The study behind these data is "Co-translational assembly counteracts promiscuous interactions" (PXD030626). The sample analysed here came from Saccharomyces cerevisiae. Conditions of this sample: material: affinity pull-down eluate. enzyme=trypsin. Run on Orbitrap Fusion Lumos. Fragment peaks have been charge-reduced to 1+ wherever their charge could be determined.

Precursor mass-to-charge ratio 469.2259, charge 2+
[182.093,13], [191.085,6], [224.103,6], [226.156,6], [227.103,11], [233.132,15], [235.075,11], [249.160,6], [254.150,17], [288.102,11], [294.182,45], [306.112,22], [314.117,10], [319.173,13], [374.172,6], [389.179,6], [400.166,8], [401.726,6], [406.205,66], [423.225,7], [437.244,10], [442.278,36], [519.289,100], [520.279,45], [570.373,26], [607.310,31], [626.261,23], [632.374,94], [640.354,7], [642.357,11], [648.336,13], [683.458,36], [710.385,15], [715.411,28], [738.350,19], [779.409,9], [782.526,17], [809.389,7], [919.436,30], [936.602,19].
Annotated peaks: [(294.182, "y2 +FK"), (423.225, "y3 +E"), (520.279, "y4 +P"), (607.310, "y5 +S"), (738.350, "y6 +M"), (809.389, "y7 +A"), (182.093, "b2-H2O"), (314.117, "b3-NH3"), (400.166, "b4-H2O"), (626.261, "b6-H2O"), (374.172, "int. PEF")]
Suggested sequence: QAMSPEFK (99%)
Mass error: -0.3 ppm
Intensity explained: 25%
Cleavages seen: 6 of 7
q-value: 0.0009